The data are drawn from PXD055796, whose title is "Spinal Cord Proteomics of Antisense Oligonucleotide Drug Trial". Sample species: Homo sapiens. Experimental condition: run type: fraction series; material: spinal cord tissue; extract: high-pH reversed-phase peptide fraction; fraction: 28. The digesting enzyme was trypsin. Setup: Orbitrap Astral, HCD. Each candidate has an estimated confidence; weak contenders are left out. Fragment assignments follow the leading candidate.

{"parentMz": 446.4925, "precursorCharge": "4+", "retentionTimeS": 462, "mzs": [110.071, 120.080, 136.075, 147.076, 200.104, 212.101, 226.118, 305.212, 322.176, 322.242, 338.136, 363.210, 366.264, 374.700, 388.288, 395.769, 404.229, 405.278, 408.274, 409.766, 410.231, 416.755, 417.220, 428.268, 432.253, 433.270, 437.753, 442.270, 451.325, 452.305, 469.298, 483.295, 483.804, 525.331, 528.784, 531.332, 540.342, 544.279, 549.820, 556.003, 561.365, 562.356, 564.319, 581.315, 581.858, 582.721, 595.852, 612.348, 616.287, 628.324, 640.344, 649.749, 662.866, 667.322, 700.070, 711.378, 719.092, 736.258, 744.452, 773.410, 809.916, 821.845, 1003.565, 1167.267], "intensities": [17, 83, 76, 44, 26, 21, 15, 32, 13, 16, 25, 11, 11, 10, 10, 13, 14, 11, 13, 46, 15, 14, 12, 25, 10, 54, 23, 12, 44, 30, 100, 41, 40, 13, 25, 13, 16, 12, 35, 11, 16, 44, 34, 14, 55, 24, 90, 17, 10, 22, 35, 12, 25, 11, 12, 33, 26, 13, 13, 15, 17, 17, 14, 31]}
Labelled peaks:
- 451.33: y1
- 433.27: b1
- 564.32: b2
- 711.38: b3
- 561.37: y2-H2O
- 562.36: y2-NH3
- 363.21: y3-NH3 2+
- 667.32: y8-NH3 2+
- 405.28: a1
- 120.08: F immonium
- 136.08: Y immonium
- 305.21: intact tag
Proposed sequence: (+304.21)-QMFAQMYQK(+304.21) (fairly confident)
Mods: a TMTpro tag on the N-terminus and a TMTpro tag on K9
Molecular formula: C68[13C]14H129N15[15N]4O20S2
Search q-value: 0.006
Protein match: Annexin A7 (ANXA7, P20073)
Position in protein: 456-464
Organism: Homo sapiens